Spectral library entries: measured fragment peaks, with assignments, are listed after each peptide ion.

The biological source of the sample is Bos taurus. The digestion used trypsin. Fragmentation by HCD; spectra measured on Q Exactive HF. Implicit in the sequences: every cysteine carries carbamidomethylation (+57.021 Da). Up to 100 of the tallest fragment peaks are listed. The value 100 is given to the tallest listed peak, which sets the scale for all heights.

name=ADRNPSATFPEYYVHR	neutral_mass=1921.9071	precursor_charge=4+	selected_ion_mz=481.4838
144.776|10
147.112|15
148.230|10
170.466|11
173.128|39
175.118|32 <y1>
183.149|16
187.143|41
199.107|29
199.179|11
201.123|14
203.121|34
205.117|17
211.143|12
215.138|15
221.128|23
227.102|16
237.123|67
265.117|57
267.197|12
274.174|13
280.324|9
283.001|10
293.650|10
304.093|18
304.135|36
310.025|10
312.177|25 <y2>
371.244|12
411.246|21 <y3>
438.268|16
457.215|18 <b4>
516.330|12
574.306|18 <y4>
579.334|40
586.294|100
641.304|12 <b6>
699.382|27
729.423|26
731.424|44
737.369|28 <y5>
747.398|28
763.418|22
848.419|15
963.452|21 <y7>
1264.199|12
ID confidence: secure

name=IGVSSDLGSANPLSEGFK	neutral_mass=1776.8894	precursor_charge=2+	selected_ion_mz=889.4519
140.066|16
147.113|33 <y1>
171.113|43 <b2>
187.107|16 <VS internal>
223.108|31
242.149|18
244.127|19 <GVS internal>
260.198|19
270.181|22 <b3>
290.098|15 <SSD internal>
304.125|70
351.202|33 <y3>
357.216|16 <b4>
359.266|46
472.347|22
504.282|32
532.276|96
559.271|27 <b6>
567.277|39 <y5>
603.353|16
627.338|20
631.349|79
645.365|20
692.263|14
692.385|24
744.426|19
777.422|69
778.408|19
806.226|14
891.444|28
962.483|32
1049.514|29
1106.547|100 <y11>
1219.616|37
1335.672|18
1413.528|17
1438.629|16
ID confidence: secure

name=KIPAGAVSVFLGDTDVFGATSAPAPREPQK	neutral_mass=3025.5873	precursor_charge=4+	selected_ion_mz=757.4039
147.113|14 <y1>
171.113|10 <AV internal>
175.119|27
185.165|9
215.138|10
226.118|13 <PQ internal>
233.092|9
233.165|17
242.187|17 <b2>
250.118|16
258.145|94 <y2-17>
286.140|34 <LGD internal>
297.157|28 <PAGA internal>
304.114|48
314.101|11
330.001|8
332.106|14 <DTD internal>
349.151|10
372.224|18 <y3>
389.133|11
393.480|8
396.225|23 <PAGAV internal>
449.206|14
538.327|10 <b6>
564.320|9
582.319|17 <y11-18(2+)>
615.381|8
628.344|86 <b13(2+)>
655.346|14 <y13(2+)>
692.657|16
706.425|22 <b8-18>
711.379|9
717.321|10
724.425|16 <b8>
728.878|26 <y14(2+)>
729.383|32 <y14(2+)+i>
730.399|10
735.340|15
754.416|28 <y6>
791.406|47
796.386|10
816.393|10
823.504|54 <b9>
835.922|11 <y16(2+)>
922.511|100 <y8>
970.572|63 <b10>
972.475|34 <y19(2+)>
993.539|13 <y9>
1023.491|14
1029.036|9 <y20(2+)>
1029.517|11
1042.607|9
1080.577|16 <y10>
1083.649|10 <b11>
1181.601|14
1182.620|12
1238.593|11
1309.670|13 <y13>
1325.585|12
1457.729|10
ID confidence: secure